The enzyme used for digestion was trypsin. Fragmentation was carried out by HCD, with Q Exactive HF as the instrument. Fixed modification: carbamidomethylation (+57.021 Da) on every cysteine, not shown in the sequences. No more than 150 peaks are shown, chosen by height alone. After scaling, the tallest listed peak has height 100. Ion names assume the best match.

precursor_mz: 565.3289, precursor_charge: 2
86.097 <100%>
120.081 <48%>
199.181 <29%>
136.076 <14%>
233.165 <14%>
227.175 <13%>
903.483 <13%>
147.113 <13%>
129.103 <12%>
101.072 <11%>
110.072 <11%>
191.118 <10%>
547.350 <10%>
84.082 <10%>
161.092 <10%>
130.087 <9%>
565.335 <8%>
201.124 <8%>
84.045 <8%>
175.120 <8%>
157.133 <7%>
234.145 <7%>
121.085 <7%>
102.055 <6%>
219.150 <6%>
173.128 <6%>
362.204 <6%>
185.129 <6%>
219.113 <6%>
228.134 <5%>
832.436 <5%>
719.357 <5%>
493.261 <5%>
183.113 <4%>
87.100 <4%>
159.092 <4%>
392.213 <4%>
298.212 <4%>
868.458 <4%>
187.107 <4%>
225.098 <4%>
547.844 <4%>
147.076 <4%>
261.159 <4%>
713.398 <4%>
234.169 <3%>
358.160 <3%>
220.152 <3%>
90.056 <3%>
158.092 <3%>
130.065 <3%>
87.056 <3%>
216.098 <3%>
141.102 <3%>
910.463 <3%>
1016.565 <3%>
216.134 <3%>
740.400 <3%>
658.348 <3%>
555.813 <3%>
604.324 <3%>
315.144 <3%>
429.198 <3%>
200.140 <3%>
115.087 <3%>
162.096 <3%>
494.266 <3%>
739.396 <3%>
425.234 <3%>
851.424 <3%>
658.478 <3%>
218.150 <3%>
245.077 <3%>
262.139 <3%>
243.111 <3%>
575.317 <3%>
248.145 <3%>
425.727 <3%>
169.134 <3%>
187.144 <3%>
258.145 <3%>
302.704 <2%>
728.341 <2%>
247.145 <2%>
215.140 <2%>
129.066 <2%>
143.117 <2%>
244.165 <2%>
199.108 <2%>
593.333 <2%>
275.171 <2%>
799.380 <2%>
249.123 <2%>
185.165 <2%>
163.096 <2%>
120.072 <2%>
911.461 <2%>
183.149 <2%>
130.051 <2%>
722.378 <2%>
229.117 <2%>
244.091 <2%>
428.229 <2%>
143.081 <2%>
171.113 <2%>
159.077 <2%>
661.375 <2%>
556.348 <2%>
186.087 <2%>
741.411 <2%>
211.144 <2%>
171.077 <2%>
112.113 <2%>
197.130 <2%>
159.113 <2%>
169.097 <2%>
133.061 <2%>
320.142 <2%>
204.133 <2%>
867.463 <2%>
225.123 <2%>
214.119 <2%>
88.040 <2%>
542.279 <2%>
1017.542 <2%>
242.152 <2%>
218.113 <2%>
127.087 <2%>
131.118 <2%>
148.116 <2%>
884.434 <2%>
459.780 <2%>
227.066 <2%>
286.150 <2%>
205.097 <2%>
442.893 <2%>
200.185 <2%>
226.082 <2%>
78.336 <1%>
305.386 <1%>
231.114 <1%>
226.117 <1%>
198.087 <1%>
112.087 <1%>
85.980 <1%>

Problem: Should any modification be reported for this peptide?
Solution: No reportable modification.

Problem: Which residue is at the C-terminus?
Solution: K, lysine.

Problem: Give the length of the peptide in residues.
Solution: 10 residues in total.

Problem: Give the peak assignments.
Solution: {"84.045": "E-H2O immonium", "84.082": "K-NH3 immonium", "86.097": "L/I immonium", "87.100": "L/I immonium 13C", "88.040": "D immonium", "101.072": "Q immonium", "102.055": "E immonium", "129.103": "y1-H2O", "130.087": "y1-NH3", "147.113": "y1", "148.116": "y1 13C", "199.181": "a2", "200.185": "a2 13C", "227.175": "b2", "258.145": "y2-NH3", "275.171": "y2", "298.212": "b3", "358.160": "IDE internal", "362.204": "y3", "429.198": "AIDE internal", "604.324": "y5", "719.357": "y6", "832.436": "y7", "903.483": "y8", "1016.565": "y9"}

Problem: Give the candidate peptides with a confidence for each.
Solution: ILAIDELSQK
Assignment confidence: 99%

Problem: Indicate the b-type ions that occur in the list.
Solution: b2 and b3.

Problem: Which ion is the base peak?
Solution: The signal at m/z 86.097 corresponds to L/I immonium, namely the immonium ion of leucine or isoleucine.

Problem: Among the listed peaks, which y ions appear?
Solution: y1, y2, y3, y5, y6, y7, y8 and y9.